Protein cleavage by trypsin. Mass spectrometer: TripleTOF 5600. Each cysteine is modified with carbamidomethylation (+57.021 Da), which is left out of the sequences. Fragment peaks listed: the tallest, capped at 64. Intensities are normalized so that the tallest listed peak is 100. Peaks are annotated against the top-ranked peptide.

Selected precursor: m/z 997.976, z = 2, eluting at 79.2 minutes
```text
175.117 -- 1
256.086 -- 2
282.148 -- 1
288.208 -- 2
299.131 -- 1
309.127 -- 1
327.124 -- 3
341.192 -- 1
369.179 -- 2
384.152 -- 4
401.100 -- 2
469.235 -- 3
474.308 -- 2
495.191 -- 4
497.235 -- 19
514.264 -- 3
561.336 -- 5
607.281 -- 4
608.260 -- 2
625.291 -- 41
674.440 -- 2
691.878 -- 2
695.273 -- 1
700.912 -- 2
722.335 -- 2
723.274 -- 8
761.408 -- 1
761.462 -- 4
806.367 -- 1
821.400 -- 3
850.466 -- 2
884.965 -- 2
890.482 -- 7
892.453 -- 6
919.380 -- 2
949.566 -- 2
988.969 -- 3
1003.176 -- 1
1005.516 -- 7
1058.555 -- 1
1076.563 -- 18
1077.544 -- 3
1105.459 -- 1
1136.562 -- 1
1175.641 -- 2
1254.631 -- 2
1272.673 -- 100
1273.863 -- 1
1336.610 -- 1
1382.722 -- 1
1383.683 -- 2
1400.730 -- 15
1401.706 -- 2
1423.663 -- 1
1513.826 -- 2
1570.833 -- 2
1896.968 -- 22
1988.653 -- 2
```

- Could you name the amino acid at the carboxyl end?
  Arginine, written R.

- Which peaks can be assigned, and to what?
  175.117 [y1+], 288.208 [y2+], 327.124 [b4-H3PO4+], 384.152 [b5-H3PO4+], 474.308 [y4+], 497.235 [b6-H3PO4+], 561.336 [y5+], 625.291 [b7-H3PO4+], 691.878 [y13-H2O++], 695.273 [a7+], 722.335 [b8-H3PO4+], 723.274 [b7+], 761.462 [y7+], 821.400 [b9-H3PO4+], 884.965 [y17-H3PO4++], 890.482 [y8+], 892.453 [b10-H3PO4+], 919.380 [b9+], 988.969 [p-H2O++], 1005.516 [y9+], 1058.555 [y10-H2O+], 1076.563 [y10+], 1105.459 [b11+], 1175.641 [y11+], 1272.673 [y12+], 1382.722 [y13-H2O+], 1400.730 [y13+], 1423.663 [b15-H3PO4+], 1513.826 [y14+], 1570.833 [y15+]

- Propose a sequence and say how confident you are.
  AGS(ph)EGLQPVADESLSSVIR
Probability correct: 0.99

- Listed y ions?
  y1, y2, y4, y5, y7, y8, y9, y10, y11, y12, y13, y14 and y15.

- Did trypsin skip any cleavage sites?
  No missed sites.

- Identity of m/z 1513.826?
  Ion y14+ is the peak at m/z 1513.826: the last 14 residues (LQPVADESLSSVIR), charge 1+.

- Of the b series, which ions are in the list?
  b7, b9 and b11.